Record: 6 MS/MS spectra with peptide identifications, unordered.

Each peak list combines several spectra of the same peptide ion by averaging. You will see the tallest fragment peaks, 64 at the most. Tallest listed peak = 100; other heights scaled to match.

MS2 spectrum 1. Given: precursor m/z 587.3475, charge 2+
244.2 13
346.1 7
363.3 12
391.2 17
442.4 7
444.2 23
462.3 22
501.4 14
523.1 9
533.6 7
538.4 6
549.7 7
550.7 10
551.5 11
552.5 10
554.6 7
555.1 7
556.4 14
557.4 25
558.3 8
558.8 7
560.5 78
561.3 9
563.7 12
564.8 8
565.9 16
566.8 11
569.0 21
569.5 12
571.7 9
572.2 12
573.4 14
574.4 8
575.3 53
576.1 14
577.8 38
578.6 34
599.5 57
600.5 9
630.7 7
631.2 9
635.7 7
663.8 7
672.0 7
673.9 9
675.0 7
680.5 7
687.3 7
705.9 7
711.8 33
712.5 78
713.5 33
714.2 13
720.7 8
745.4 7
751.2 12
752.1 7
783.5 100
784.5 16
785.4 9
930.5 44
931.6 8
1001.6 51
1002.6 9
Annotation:
- y(5)+, 599.5
- y(6)+, 712.5
- y(7)+, 783.5
- y(8)+, 930.5
- y(9)+, 1001.6
- y(9)++, 501.4
- b(3)+, 244.2
- b(4)+, 391.2
- b(5)+, 462.3
- b(6)+, 575.3
- b(5)-H2O+, 444.2
- b(6)-H2O+, 557.4
- a(4)+, 363.3
- y(5)+ M+1, 600.5
- y(6)+ M+1, 713.5
- y(7)+ M+1, 784.5
- y(8)+ M+1, 931.6
- y(9)+ M+1, 1002.6
Sequence: TAAFALPIIEK
ID confidence: almost certain, 99%
Protein: ATP-dependent RNA helicase dbp8 (dbp8, Q9HGM5) | Residues the ladder does not order: T1-A2, P7-K11

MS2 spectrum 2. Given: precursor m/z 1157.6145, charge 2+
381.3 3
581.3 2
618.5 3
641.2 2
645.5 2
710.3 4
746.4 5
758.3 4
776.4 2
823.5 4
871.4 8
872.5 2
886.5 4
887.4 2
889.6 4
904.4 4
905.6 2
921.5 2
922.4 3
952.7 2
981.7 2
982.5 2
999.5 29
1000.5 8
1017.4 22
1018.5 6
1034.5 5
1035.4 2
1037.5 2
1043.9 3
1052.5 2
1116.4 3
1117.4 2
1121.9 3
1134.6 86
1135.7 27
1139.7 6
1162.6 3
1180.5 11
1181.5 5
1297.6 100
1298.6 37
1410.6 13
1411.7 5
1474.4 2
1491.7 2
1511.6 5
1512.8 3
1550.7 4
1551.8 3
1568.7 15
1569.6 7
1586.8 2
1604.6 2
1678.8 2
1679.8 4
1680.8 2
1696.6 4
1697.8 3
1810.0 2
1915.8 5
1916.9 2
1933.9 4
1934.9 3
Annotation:
- y(3)+, 381.3
- y(5)+, 581.3
- y(6)+, 710.3
- y(7)+, 823.5
- y(8)+, 922.4
- y(9)+, 1037.5
- y(10)+, 1134.6
- y(11)+, 1297.6
- y(12)+, 1410.6
- y(13)+, 1511.6
- y(14)+, 1568.7
- b(6)+, 746.4
- b(9)+, 1017.4
- b(10)+, 1180.5
- b(13)+, 1491.7
- b(17)+, 1933.9
- y(14)-H2O+, 1550.7
- y(15)-H2O+, 1678.8
- y(15)-NH3+, 1679.8
- y(18)-H2O++, 1034.5
- b(8)-H2O+, 886.5
- b(9)-H2O+, 999.5
- b(10)-H2O+, 1162.6
- b(14)-H2O+, 1586.8
- b(9)+ M+1, 1018.5
- y(10)+ M+1, 1135.7
- b(10)+ M+1, 1181.5
- y(11)+ M+1, 1298.6
- y(12)+ M+1, 1411.7
- y(14)+ M+1, 1569.6
- y(15)-NH3+ M+1, 1680.8
- b(17)+ M+1, 1934.9
Sequence: VEYLLQGTLYPDVIESISFK
ID confidence: almost certain, 99%
Protein: GMP synthase [glutamine-hydrolyzing] (gua2, Q9P772) | Residues the ladder does not order: V1-Q6, S16-I17, S18-K20

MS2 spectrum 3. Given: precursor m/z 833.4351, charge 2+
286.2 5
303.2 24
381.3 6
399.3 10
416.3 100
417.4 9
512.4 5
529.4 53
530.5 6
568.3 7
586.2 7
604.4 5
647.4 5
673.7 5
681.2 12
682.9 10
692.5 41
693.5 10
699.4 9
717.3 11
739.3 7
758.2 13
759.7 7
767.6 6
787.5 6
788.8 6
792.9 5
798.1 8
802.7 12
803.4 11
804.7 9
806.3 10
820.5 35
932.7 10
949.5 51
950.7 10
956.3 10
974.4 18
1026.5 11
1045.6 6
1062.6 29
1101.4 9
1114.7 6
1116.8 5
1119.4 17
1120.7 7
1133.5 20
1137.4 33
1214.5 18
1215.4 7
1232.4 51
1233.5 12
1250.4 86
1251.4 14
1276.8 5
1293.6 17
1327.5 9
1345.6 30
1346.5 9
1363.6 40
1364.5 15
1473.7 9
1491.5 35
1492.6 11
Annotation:
- y(2)+, 303.2
- y(3)+, 416.3
- y(4)+, 529.4
- y(5)+, 692.5
- y(6)+, 820.5
- y(7)+, 949.5
- y(8)+, 1062.6
- y(9)+, 1133.5
- y(10)+, 1293.6
- y(10)++, 647.4
- y(11)++, 682.9
- y(12)++, 739.3
- b(6)+, 604.4
- b(7)+, 717.3
- b(9)+, 974.4
- b(10)+, 1137.4
- b(11)+, 1250.4
- b(12)+, 1363.6
- b(13)+, 1491.5
- y(2)-NH3+, 286.2
- y(3)-NH3+, 399.3
- y(4)-NH3+, 512.4
- y(6)-NH3+, 803.4
- y(8)-NH3+, 1045.6
- b(6)-H2O+, 586.2
- b(7)-H2O+, 699.4
- b(9)-H2O+, 956.3
- b(10)-H2O+, 1119.4
- b(11)-H2O+, 1232.4
- b(12)-H2O+, 1345.6
- b(13)-H2O+, 1473.7
- y(3)+ M+1, 417.4
- y(4)+ M+1, 530.5
- y(5)+ M+1, 693.5
- b(11)+ M+1, 1251.4
- b(12)-H2O+ M+1, 1346.5
- b(13)+ M+1, 1492.6
Sequence: STIAC(+57.02)ALEQYLLQR
ID confidence: almost certain, 99%
Protein: Adenylyl-sulfate kinase (met14, Q9P7G9) | Residues the ladder does not order: S1-T2

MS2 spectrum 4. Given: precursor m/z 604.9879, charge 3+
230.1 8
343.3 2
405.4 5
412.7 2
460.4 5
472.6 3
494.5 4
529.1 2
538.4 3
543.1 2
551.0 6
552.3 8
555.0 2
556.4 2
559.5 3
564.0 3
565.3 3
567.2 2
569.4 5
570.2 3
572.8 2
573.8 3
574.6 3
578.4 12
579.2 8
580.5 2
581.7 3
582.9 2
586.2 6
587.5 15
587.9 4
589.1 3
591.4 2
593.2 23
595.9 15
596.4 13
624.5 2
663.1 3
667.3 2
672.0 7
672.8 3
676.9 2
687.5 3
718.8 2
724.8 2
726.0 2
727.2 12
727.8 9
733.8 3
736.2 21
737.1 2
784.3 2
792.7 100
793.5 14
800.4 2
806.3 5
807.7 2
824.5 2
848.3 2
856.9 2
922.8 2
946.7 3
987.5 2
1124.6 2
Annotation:
- y(4)+, 460.4
- y(5)+, 559.5
- y(6)+, 687.5
- y(7)+, 824.5
- y(7)++, 412.7
- y(8)+, 987.5
- y(8)++, 494.5
- y(9)++, 551.0
- y(11)++, 672.0
- y(12)++, 736.2
- y(13)++, 792.7
- b(2)+, 230.1
- b(3)+, 343.3
- b(9)++, 564.0
- b(12)++, 726.0
- y(12)-H2O++ or y(12)-NH3++, 727.2
Sequence: TQIQELLYHQVPSEK
ID confidence: almost certain, 99%
Protein: 1,3-beta-glucan synthase component bgs1 (bgs1, Q10287) | Residues the ladder does not order: T1-Q2, E5-L6, S13-K15

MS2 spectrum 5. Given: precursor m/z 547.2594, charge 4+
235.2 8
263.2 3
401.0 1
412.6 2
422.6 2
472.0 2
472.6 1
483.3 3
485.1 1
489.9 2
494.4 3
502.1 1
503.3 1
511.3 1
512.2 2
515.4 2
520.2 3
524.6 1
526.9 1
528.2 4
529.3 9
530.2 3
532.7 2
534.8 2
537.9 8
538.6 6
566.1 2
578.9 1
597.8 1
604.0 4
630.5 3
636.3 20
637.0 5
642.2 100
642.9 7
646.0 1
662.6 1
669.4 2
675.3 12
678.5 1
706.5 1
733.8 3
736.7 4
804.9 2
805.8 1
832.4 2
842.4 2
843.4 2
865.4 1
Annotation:
- y(15)++, 736.7
- y(19)+++, 642.2
- y(20)+++, 675.3
- b(2)+, 263.2
- y(6)-NH3+, 529.3
- a(2)+, 235.2
- y(12)++ or y(19)-H2O+++, 636.3
- y(6)-NH3+ M+1, 530.2
Sequence: YVNNSHGSGNTIVHC(+57.02)SAGVGR
ID confidence: almost certain, 99%
Protein: Tyrosine-protein phosphatase 1 (pyp1, P27574) | Residues the ladder does not order: N3-H6, G7-R21

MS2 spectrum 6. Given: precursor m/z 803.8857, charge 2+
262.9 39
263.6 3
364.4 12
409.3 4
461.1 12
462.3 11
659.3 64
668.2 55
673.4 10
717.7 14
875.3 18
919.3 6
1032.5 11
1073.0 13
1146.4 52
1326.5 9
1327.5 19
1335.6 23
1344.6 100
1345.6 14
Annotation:
- y(2)+, 262.9
- y(3)+, 364.4
- y(4)+, 461.1
- y(13)+, 1335.6
- y(13)++, 668.2
- y(14)++, 717.7
- b(11)+, 1032.5
- b(12)+, 1146.4
- b(14)+, 1344.6
- y(13)-H2O++, 659.3
- b(5)-NH3+, 409.3
- b(14)-H2O+, 1326.5
- b(14)-NH3+, 1327.5
- b(14)+ M+1, 1345.6
Sequence: TAVPGHVQQGGNPTPM(+15.99)
ID confidence: highly likely, 90%
Protein: ATP-dependent 6-phosphofructokinase (pfk1, O42938) | Residues the ladder does not order: T1-A2, P4-G11, P15-M16

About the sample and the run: The biological source of the sample is Schizosaccharomyces pombe. MS2 fragmentation method: CID. Fragment tolerance: 0.5 m/z.